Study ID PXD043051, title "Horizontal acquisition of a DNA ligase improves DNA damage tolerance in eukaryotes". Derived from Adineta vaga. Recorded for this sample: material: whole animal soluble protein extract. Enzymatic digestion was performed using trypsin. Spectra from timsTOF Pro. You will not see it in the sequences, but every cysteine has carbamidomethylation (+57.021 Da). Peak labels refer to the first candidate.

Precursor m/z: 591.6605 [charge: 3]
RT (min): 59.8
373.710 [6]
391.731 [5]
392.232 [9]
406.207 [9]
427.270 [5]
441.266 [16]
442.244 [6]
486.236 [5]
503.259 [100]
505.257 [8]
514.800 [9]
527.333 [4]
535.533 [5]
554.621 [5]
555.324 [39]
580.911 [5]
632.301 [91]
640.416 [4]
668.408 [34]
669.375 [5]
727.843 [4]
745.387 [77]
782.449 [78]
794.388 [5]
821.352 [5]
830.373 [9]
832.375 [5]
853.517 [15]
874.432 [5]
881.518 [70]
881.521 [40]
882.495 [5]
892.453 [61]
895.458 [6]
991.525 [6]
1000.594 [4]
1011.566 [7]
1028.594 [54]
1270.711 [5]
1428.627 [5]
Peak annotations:
y4+	406.21
y5+	503.26
y6+	632.30
y7+	745.39
y8+	892.45
y9+	991.53
b4+	442.24
b5+	555.32
b6+	668.41
b7+	782.45
b7++	391.73
b8+	881.52
b8++	441.27
b9+	1028.59
b9++	514.80
b11+	1270.71
y5-NH3+	486.24
b9-NH3+	1011.57
a5+	527.33
a6+	640.42
a9+	1000.59
Likeliest peptide: TRPSIINVFIEPSSGR 99%
PTMs: none
Bond coverage: 9 of 15
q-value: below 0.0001
Observed mass: 1771.960 Da
Order not fixed by the main ion series: T1-S4, S13-R16